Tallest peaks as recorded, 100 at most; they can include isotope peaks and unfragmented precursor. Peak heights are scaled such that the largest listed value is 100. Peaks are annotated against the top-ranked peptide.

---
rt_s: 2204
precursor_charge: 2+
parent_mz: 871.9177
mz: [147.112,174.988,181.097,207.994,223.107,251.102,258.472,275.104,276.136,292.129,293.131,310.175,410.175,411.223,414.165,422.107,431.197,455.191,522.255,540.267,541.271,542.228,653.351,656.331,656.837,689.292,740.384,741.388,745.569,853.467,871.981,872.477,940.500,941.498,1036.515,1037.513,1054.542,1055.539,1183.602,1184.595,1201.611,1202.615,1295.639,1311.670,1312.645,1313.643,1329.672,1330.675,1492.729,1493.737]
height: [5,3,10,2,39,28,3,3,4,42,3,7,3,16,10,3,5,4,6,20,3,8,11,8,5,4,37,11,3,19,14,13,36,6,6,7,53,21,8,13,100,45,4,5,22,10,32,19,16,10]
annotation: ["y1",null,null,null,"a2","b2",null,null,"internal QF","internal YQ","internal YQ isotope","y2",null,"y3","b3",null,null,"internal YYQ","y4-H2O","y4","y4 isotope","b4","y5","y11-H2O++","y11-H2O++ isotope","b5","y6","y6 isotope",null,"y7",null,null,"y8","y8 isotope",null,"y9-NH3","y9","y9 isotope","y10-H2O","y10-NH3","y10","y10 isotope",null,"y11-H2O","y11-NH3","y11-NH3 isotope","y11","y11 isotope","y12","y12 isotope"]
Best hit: SYYQFNSLSIETYK
Confidence: confident, 99%
Modified residues: none
Chemical formula: C81H115N17O26
Monoisotopic mass: 1741.8199 Da
Intensity explained: 91%
Backbone bonds with an ion: 12 of 13
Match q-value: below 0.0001
Protein: Uncharacterized protein (FEAC_18960, A0A0D8FVY4)
Protein's organism: Ferrimicrobium acidiphilum

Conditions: Taxonomy: Ferrimicrobium acidiphilum DSM 19497. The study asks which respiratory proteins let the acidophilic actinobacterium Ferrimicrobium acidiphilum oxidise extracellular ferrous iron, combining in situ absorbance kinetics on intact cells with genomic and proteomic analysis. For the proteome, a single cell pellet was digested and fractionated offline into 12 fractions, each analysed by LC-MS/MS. Recorded for this sample: strain: DSM 19497; material: cells. enzyme=trypsin. The fragmentation method was HCD, and the measurements were made on Orbitrap Fusion.